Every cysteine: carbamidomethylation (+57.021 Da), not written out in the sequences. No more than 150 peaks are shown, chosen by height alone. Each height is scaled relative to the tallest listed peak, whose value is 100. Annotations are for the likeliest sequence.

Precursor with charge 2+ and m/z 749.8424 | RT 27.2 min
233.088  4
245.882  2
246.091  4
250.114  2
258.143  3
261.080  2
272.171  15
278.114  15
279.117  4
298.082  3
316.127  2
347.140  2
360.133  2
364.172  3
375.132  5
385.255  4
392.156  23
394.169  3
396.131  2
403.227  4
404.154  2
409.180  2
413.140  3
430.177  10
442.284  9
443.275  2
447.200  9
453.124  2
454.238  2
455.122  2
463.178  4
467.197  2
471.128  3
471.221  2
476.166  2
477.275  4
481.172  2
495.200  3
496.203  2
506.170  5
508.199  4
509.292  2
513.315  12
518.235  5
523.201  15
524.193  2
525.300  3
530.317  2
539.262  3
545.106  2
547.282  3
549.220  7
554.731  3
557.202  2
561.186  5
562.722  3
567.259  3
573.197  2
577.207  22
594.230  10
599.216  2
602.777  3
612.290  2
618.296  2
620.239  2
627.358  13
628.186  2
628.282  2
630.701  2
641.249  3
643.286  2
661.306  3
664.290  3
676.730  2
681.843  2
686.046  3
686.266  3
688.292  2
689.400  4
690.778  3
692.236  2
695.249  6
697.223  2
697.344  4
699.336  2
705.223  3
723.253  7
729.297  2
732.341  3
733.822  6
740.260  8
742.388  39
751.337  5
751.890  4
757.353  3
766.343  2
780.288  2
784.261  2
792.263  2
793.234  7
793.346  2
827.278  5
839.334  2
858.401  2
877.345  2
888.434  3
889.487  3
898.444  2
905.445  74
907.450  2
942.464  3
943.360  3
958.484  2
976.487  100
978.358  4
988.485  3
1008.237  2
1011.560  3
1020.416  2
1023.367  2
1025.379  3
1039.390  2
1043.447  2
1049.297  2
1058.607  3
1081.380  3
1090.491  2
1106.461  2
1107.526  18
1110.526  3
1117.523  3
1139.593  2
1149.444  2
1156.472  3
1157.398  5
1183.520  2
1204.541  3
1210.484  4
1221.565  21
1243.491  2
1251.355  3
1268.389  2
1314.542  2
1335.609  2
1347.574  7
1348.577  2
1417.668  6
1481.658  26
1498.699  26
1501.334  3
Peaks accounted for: y9 = 976.487 | y8 = 905.445 | y7 = 742.388 | b3 = 392.156 | b5-NH3 = 577.207 | y11 = 1221.565 | y10 = 1107.526 | y2 = 272.171 | b4 = 523.201 | b2 = 278.114 | y6 = 627.358 | y5 = 513.315 | b5 = 594.230 | y4 = 442.284 | b6-NH3 = 740.260 | b3-NH3 = 375.132 | b4-NH3 = 506.170 | internal NM = 246.091 | b11-NH3 = 1210.484 | b2 iso1 = 279.117 | y3 = 385.255 | y11-NH3++ = 602.777 | a4 = 495.200 | y11-NH3 = 1204.541 | y8-NH3 = 888.434 | y12 = 1335.609 | internal MAYD = 481.172 | y10-NH3 = 1090.491 | internal NNM = 360.133 | y9-H2O = 958.484 | a4 iso1 = 496.203 | b9-H2O = 1039.390 | a2 = 250.114
Rank 1: YNNMAYDNAGLPR
Match probability: 99%
Chemical formula: C64H95N19O21S; Theoretical neutral mass: 1497.6671 Da; Backbone bonds with an ion: 11 of 12; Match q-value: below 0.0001; From protein: SusC-like TonB-dependent receptor (Fjoh_2020, A5FIC3); Protein positions: 266-278; Taxon: Flavobacterium johnsoniae; Order not shown by the fragments: P12-R13

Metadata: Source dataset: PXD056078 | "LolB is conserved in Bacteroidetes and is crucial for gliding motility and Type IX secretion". This sample is of Flavobacterium johnsoniae origin. Proteins were digested with trypsin. Source instrument: timsTOF Pro.